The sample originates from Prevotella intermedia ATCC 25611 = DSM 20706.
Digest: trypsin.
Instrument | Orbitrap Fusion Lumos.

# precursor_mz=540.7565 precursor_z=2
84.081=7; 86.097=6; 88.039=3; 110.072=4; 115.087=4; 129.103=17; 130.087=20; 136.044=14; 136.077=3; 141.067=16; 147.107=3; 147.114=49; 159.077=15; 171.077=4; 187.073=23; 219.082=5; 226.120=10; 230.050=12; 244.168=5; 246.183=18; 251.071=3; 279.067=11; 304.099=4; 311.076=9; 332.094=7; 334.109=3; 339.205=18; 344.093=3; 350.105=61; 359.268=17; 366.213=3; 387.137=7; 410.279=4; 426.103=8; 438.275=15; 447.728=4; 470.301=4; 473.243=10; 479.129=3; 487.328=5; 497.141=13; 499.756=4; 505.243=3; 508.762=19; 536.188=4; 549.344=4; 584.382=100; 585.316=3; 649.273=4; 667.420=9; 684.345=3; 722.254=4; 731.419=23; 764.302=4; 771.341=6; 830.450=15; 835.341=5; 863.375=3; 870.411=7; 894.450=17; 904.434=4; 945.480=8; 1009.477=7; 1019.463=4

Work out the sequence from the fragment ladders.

The precursor ion at m/z 540.7565 carries charge 2+, so its neutral mass is 1079.498 Da.

Reading from the C-terminal end, the y series starts at water plus a proton (19.018):
y1 147.114: +128.096 = K
y2 246.183: +99.069 = V
y3 359.268: +113.085 = L/I
y4 487.328: +128.060 = Q
y5 584.382: +97.054 = P
y6 731.419: +147.037 = M(+15.99)
y7 894.450: +163.031 = M(+31.99)
y8 1009.477: +115.027 = D
Delta mass, final y ion to intact peptide (MH+): 71.03 = A

b fragments, read from the N-terminus, starting with one proton (1.007):
b? 187.073: +186.066 = maybe W, or A + D, or E + G; order not shown
b? 350.105: +163.032 = M(+31.99)
b? 497.141: +147.036 = M(+15.99)
b? 722.254: +225.113 = maybe P + Q; order not shown
b? 835.341: +113.087 = L/I
From the last b ion to the whole peptide (MH+, less water): 227.15 = maybe A + R, or K + V; order not shown

Peptide: ADM(+31.99)M(+15.99)PQLVK | calculated mass: 1079.499 Da. Telling L from I takes more than these masses.

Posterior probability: 90%
Peak assignments:
y1	147.114
y2	246.183
y3	359.268
y4	487.328
y4(2+)	244.168
y5	584.382
y6	731.419
y6(2+)	366.213
y7	894.450
y7(2+)	447.728
y8	1009.477
y8(2+)	505.243
b2	187.073
b3	350.105
b4	497.141
b6	722.254
b7	835.341
y1-18	129.103
y1-17	130.087
y4-17	470.301
y6-64	667.420
y7-64	830.450
y8-64	945.480
y8-64(2+)	473.243
b3-18	332.094
b4-18	479.129
b7-64	771.341
b8-64	870.411
a2	159.077
p-64(2+)	508.762
internal PQ	226.120
internal DM(+31.99)-28	251.071
internal DM(+31.99)	279.067
internal M(+31.99)M(+15.99)	311.076
internal PQL	339.205
internal DM(+31.99)M(+15.99)	426.103
internal PQLV	438.275
internal M(+31.99)M(+15.99)PQ	536.188
imm. K-17	84.081
imm. L/I	86.097
imm. D	88.039